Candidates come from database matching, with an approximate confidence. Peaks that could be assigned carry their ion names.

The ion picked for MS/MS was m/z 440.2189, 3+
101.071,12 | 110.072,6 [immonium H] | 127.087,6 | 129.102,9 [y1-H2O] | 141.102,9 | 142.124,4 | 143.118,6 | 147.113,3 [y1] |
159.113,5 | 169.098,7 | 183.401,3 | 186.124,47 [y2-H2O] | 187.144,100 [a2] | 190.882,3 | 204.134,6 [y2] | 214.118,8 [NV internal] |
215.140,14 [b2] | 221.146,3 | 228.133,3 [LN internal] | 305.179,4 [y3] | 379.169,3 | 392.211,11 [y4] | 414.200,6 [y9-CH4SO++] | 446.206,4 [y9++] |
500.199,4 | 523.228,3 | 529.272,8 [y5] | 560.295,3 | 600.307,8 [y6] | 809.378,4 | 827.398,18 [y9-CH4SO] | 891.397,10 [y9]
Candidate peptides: {"TLNVGSM[+15.9949]AHSTGK": "99%"}
Chemical formula: C53H91N17O20S
Theoretical neutral mass: 1317.6347 Da
Mass error: +0.1 ppm
Explained intensity: 78%
Backbone bonds with an ion: 8 of 12
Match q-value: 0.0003
Source protein: PTS system mannose-specific EIIAB component (manL, A0A0H2ZLY8)
Protein positions: 267-279
Taxon: Streptococcus pneumoniae

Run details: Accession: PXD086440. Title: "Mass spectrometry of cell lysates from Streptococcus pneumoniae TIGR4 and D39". Organisms in this study: Streptococcus pneumoniae TIGR4 and Streptococcus pneumoniae D39. Recorded for this sample: strain: D39; genotype: wild type; material: cell lysate; extract: size-exclusion fractions 4-5, >10 kDa, SDS-PAGE band. enzyme=trypsin. The measurements used Q Exactive HF as the mass spectrometer and HCD for fragmentation.